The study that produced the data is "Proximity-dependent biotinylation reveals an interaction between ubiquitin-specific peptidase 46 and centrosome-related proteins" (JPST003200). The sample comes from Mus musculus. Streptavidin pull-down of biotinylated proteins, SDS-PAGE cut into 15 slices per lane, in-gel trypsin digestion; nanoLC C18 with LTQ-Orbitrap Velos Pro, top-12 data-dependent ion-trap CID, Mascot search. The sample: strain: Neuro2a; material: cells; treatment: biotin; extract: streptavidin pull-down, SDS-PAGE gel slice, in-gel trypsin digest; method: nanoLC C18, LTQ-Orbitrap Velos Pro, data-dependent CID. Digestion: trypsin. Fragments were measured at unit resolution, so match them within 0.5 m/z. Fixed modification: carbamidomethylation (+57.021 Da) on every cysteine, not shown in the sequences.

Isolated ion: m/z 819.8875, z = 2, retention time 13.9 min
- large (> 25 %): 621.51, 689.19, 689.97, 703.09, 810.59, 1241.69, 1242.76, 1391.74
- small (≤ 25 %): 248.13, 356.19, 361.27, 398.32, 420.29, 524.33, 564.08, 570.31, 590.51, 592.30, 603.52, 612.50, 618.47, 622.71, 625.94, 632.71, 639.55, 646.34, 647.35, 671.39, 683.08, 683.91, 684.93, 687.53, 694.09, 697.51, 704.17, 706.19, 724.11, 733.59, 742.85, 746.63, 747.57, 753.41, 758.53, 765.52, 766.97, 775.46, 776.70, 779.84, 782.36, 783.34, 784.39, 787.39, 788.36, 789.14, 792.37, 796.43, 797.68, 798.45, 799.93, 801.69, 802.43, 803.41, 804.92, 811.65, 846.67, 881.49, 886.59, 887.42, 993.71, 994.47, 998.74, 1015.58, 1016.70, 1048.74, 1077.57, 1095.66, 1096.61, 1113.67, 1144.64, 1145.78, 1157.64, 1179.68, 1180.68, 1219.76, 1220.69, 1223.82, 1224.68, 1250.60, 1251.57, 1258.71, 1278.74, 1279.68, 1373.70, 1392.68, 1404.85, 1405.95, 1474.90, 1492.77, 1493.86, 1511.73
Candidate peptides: {"SFYPEEVSSMVLTK plus a sodium ion in place of a proton (+21.982 Da), site not determined": "90%"}
From protein: Heat shock cognate 71 kDa protein (Hspa8, P63017)
Location: 113-126
Marked peaks: 361.27 (y3), 398.32 (b3), 612.50 (y11-H2O++), 621.51 (y11++), 646.34 (b5), 647.35 (b5 iso1), 694.09 (y12-H2O++), 703.09 (y12++), 765.52 (y7), 775.46 (b6), 776.70 (y13++), 846.67 (y8-H2O), 993.71 (y9), 1144.64 (y10), 1145.78 (y10 iso1), 1179.68 (b10), 1180.68 (b10 iso1), 1241.69 (y11), 1242.76 (y11 iso1), 1278.74 (b11), 1279.68 (b11 iso1), 1373.70 (b12-H2O), 1391.74 (b12), 1392.68 (b12 iso1), 1404.85 (y12), 1492.77 (b13), 1493.86 (b13 iso1)